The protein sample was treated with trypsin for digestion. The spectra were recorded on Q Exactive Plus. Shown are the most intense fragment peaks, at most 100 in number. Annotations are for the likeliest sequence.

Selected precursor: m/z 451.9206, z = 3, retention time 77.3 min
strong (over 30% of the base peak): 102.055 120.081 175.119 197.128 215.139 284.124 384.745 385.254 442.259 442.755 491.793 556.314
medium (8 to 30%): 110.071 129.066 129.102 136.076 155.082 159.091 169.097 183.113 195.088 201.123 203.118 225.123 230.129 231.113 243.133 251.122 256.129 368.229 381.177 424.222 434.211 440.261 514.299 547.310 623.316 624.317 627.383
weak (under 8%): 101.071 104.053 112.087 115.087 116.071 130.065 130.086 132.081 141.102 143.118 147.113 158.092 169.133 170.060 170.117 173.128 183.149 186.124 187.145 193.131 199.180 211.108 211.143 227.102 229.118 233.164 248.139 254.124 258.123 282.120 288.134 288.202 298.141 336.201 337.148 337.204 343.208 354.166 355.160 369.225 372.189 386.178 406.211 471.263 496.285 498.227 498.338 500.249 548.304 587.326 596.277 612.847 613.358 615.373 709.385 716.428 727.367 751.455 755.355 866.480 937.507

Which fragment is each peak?
y1 175.119 | y2 288.202 | y3 385.254 | y3++ 193.131 | y4 498.338 | y6++ 384.745 | y7++ 442.259 | y8++ 491.793 | y9++ 556.314 | b2 243.133 | y1-NH3 158.092 | y3-NH3 368.229 | y6-NH3 751.455 | y7-NH3 866.480 | y9-H2O++ 547.310 | b2-H2O 225.123 | b3-H2O 354.166 | a1 102.055 | a2 215.139 | internal IP-CO 183.149 | internal EV-CO 201.123 | internal EV-H2O 211.108 | internal IP 211.143 | internal EV 229.118 | internal DNR 386.178 | imm R-NH3 112.087

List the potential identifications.
EIEVDNRIPLR
Posterior probability: 0.99

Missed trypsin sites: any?
1; cleavage was missed after R7.

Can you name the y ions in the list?
y1, y2, y3, y4, y6, y7, y8 and y9.

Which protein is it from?
AMSH-like ubiquitin thioesterase 3 (AMSH3, Q5PNU3), residues 11 to 21 (not unique: other genes encoding it, 1).